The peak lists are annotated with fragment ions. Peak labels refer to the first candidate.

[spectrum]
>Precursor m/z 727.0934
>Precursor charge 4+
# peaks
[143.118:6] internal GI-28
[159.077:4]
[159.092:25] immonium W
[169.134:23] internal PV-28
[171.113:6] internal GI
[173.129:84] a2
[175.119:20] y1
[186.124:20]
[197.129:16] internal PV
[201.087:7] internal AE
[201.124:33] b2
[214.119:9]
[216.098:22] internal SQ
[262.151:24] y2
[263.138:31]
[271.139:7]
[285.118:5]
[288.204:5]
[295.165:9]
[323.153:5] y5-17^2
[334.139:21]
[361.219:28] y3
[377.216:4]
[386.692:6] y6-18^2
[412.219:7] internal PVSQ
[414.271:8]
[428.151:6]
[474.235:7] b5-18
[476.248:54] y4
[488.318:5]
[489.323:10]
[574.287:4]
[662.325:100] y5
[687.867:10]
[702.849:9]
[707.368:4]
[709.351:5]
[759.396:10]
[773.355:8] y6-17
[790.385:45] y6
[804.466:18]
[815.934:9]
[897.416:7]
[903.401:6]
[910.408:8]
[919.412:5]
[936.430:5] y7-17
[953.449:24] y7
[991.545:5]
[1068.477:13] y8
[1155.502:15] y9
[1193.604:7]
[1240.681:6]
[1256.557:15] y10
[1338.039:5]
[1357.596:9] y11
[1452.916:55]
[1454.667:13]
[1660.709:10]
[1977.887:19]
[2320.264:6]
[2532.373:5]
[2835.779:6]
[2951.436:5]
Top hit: SIFSGIGSTAEPVSQSTTSDYQWDVSR
Confidence: fairly high
Lower-ranked matches: none in contention
Modified residues: none; Chemical formula: C125H189N33O47; Error: +1.1 ppm; Bond coverage: 12 of 26; Protein: Protein LYRIC (Mtdh, Q80WJ7); Protein positions: 341-367; Protein's organism: Mus musculus

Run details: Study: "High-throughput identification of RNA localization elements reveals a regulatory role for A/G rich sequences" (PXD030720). Biological source: Mus musculus. Peptides were produced with trypsin as the protease. Tandem mass spectra were obtained on Q Exactive HF. Where isotope peaks gave a fragment's charge, it was converted to its singly charged m/z.